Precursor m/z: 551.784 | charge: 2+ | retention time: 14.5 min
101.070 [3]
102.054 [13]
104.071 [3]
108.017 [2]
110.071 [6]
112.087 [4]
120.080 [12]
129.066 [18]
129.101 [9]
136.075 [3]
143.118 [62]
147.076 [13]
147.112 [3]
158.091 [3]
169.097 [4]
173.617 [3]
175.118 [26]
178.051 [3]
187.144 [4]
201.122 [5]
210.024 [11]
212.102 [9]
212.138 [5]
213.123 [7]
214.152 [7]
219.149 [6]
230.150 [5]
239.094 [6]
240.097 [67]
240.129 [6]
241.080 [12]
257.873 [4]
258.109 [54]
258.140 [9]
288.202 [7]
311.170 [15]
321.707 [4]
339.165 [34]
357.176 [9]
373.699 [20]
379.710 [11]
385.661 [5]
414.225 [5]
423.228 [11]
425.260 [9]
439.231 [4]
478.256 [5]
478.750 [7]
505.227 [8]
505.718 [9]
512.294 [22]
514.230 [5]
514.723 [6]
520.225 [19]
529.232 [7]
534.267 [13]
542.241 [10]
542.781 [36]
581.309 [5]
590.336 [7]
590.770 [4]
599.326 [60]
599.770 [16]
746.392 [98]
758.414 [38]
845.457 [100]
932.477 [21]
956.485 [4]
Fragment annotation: 175.118 y1, 288.202 y2, 425.260 y3, 512.294 y4, 599.326 y5, 746.392 y6, 373.699 y6^2, 845.457 y7, 423.228 y7^2, 258.109 b2, 357.176 b3, 158.091 y1-17, 581.309 y5-18, 414.225 y7-18^2, 956.485 y8-17, 478.256 y8-18^2, 478.750 y8-17^2, 240.097 b2-18, 241.080 b2-17, 339.165 b3-18, 102.054 a1, 542.781 prec-18^2, 101.070 imm Q, 110.071 imm H, 112.087 imm R-17, 120.080 imm F
Possible identities:
#1 EQVFSSHIR [firm, 99%]
Calculated monoisotopic mass: 1101.5567 Da; Explained intensity: 60%; Cleavages seen: 7 of 8; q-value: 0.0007; Protein match: Piercer of microtubule wall 2 protein (PIERCE2, H3BRN8); Organism: Homo sapiens

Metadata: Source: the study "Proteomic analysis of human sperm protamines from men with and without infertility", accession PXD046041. The sample is from Homo sapiens. Experimental condition: material: sperm; extract: acid-extracted protamines, gel bands of protamine 1 and 2. Proteolysis: trypsin. Measurements were performed with Orbitrap Fusion Lumos as the instrument.